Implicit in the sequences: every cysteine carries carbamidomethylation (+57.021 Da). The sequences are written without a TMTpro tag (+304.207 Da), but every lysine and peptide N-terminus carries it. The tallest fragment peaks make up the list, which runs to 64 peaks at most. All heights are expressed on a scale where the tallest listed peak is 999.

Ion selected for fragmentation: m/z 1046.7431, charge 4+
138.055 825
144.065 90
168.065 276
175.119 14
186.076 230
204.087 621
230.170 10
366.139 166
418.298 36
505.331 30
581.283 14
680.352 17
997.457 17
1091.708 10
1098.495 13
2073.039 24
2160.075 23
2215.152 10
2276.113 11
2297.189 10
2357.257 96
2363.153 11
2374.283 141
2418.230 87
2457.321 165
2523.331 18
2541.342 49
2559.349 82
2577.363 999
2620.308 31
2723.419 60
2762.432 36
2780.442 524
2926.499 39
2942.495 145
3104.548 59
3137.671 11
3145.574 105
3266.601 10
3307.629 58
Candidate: ISPGKN(HexNAc5Hex4Fuc1)ATGMEVGWYR
ID confidence: 90%
Formula: C164[13C]14H285N29[15N]4O78S; Explained intensity: 84%; Backbone bonds with an ion: 8 of 15; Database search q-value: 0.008; Source protein: Myelin-oligodendrocyte glycoprotein (Mog, Q63345); Residues: 53-68; Organism: Rattus norvegicus
Annotation: HexNAc fragment at 138.055, HexNAc fragment at 144.065, HexNAc-2H2O at 168.065, y1 at 175.119, HexNAc-H2O at 186.076, HexNAc at 204.087, HexHexNAc at 366.139, b1 at 418.298, b2 at 505.331, y4 at 581.283, y5 at 680.352, y8 at 997.457, b5 at 1091.708, y9 at 1098.495, Y0 at 2374.283, Y1 at 2577.363, Y1+Fuc at 2723.419, Y2 at 2780.442, Y2+Fuc at 2926.499, Y3 at 2942.495, Y4 at 3104.548, Y5 at 3266.601

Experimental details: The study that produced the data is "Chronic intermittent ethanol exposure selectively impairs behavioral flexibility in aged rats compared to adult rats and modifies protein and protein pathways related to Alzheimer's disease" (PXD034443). The sample comes from Rattus norvegicus. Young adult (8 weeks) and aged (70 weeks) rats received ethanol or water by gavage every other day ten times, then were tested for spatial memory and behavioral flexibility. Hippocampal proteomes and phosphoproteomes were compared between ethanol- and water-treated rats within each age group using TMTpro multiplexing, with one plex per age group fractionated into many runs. For digestion, trypsin was used. Tandem mass spectra were obtained on Q Exactive HF.